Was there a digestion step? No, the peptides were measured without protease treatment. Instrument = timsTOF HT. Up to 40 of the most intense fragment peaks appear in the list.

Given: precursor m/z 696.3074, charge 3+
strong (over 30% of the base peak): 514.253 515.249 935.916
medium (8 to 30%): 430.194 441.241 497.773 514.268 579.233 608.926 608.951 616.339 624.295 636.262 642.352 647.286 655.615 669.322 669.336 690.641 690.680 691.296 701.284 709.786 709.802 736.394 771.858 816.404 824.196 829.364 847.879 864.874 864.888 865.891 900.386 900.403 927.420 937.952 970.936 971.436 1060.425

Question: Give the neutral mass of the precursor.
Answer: 2085.900 Da. Working: subtract the proton mass 1.00728 from the m/z, then multiply by 3.

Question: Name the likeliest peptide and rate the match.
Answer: SEAAADREDDPNFFKM(+15.99)VE, confident, 99%

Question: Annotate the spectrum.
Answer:
430.194  b(5)
514.253  y(8) 2+
579.233  b(11) 2+
636.262  b(12) 2+
669.322  y(5)
690.641  parent-NH3 3+
701.284  b(13)-NH3 2+
709.802  b(13) 2+
771.858  y(12) 2+
816.404  y(6)
829.364  y(13) 2+
864.874  y(14) 2+
900.403  y(15) 2+
927.420  y(16)-NH3 2+
935.916  y(16) 2+
1060.425  b(10)